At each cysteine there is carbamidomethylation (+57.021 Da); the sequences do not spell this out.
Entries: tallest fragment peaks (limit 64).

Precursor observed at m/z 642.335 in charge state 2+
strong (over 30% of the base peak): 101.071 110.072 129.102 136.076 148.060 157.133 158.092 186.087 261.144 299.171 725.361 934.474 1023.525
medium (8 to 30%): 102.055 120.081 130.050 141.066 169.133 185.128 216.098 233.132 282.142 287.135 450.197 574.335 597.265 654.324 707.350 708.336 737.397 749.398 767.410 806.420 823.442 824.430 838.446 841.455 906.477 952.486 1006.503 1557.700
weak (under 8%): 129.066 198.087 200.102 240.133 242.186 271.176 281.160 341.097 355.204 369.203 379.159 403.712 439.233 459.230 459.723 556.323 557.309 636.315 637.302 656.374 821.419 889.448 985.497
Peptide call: NAIKFYSQAIE
Assignment confidence: confident, 99%
Other candidates: none found
Chemical formula: C59H90N14O18; Theoretical neutral mass: 1282.6558 Da; Share of listed intensity explained: 69%; Bonds covered: 8 of 10; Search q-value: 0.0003; Measured neutral mass: 1282.655 Da; Order not fixed by the main ion series: N1-A2, K4-F5
Peak assignments: 101.071 is immonium Q | 102.055 is immonium E | 120.081 is immonium F | 130.050 is y1-H2O | 136.076 is immonium Y | 148.060 is y1 | 157.133 is internal-AI-CO | 158.092 is a2 | 185.128 is internal-AI | 186.087 is b2 | 198.087 is internal-SQ-H2O | 200.102 is internal-QA | 216.098 is internal-SQ | 242.186 is internal-IK | 261.144 is y2 | 271.176 is a3 | 281.160 is b3-H2O | 282.142 is b3-NH3 | 287.135 is internal-SQA | 299.171 is b3 | 369.203 is b6 2+ | 379.159 is internal-YSQ | 403.712 is b7-H2O 2+ | 439.233 is internal-KFY | 450.197 is internal-YSQA | 556.323 is b5-H2O | 557.309 is b5-NH3 | 574.335 is b5 | 737.397 is b6 | 806.420 is b7-H2O | 824.430 is b7 | 934.474 is b8-H2O | 952.486 is b8 | 985.497 is y8 | 1006.503 is b9-NH3 | 1023.525 is b9

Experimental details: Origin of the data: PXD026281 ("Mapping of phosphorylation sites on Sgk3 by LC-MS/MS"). Sample species: Homo sapiens. The sample: strain: HEK 293T cells (expression host); material: purified recombinant Sgk3 protein; extract: GluC digest. The digestion used Glu-C. Acquired on Q Exactive. Fragment peaks have been charge-reduced to 1+ wherever their charge could be determined.